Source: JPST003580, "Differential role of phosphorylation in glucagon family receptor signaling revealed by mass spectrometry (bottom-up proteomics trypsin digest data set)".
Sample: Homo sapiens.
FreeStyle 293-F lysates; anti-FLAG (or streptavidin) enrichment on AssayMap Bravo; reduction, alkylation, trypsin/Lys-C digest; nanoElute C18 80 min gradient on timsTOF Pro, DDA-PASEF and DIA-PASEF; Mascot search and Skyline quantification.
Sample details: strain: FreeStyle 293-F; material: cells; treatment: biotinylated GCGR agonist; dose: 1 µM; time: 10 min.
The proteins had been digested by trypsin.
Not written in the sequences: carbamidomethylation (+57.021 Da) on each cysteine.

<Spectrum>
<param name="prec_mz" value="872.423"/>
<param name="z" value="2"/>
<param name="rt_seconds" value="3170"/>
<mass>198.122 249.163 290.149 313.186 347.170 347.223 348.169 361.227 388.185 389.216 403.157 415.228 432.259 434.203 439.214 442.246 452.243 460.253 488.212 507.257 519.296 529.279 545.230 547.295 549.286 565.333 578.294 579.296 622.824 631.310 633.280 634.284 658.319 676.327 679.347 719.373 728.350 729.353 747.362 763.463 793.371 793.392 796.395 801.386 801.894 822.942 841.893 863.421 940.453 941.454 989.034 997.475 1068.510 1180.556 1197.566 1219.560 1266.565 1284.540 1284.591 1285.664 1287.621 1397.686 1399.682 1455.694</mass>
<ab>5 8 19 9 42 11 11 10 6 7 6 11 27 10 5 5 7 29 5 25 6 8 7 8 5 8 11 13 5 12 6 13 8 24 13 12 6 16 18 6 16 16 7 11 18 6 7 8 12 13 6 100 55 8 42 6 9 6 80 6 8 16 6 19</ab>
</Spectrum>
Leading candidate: AAFGLSEAGFNTACVTK
Probability: 99%
Modifications: only the fixed ones
Monoisotopic mass: 1742.8298 Da
Matched intensity: 73%
Cleavages seen: 13 of 16
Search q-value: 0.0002
Measured neutral mass: 1742.831 Da
Fragment matches: 290.15 [b3], 347.17 [b4], 347.22 [y3], 389.22 [int AFGL], 432.26 [a5], 434.20 [int FNTA], 442.25 [b5-H2O], 460.25 [b5], 507.26 [y4], 529.28 [b6-H2O], 547.30 [b6], 578.29 [y5], 634.28 [y12-NH3(2+)], 658.32 [b7-H2O], 676.33 [b7], 679.35 [y6], 719.37 [a8], 729.35 [b8-H2O], 747.36 [b8], 793.39 [y7], 801.39 [y15(2+)], 801.89 [y15(2+) isotope], 863.42 [parent-H2O(2+)], 940.45 [y8], 941.45 [y8 isotope], 997.48 [y9], 1068.51 [y10], 1197.57 [y11], 1219.56 [b13-H2O], 1266.57 [y12-H2O], 1284.59 [y12], 1397.69 [y13]